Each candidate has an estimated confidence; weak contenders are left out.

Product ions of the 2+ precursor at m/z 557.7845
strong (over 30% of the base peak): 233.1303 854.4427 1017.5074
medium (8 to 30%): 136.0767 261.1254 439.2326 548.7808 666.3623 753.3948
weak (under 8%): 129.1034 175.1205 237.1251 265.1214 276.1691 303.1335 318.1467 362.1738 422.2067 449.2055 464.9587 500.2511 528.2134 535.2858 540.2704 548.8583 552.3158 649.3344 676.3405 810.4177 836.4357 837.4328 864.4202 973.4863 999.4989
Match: PYTSNIYTR
Confidence in the match: near certain, 99%
Also possible: n/a
Elemental formula: C50H75N13O16 | Precursor error: +8.0 ppm | Matched intensity: 95% | Cleavages seen: 8 of 8 | Protein match: Ribonucleoside-diphosphate reductase large subunit (RRM1, P23921) | Location: 619-627
Fragment assignments:
- immonium Y, 136.0767
- y1+, 175.1205
- a2+, 233.1303
- int. YT-CO, 237.1251
- b2+, 261.1254
- int. YT, 265.1214
- y2+, 276.1691
- int. TSN, 303.1335
- b3+, 362.1738
- y3-NH3+, 422.2067
- y3+, 439.2326
- b4+, 449.2055
- y8-H2O++, 500.2511
- precursor-H2O++, 548.7808
- y4+, 552.3158
- y5-NH3+, 649.3344
- y5+, 666.3623
- b6+, 676.3405
- y6+, 753.3948
- y7-H2O+, 836.4357
- y7-H2O+ isotope, 837.4328
- y7+, 854.4427
- y8-H2O+, 999.4989
- y8+, 1017.5074

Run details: The material is from Homo sapiens. MS/MS fragmentation: HCD.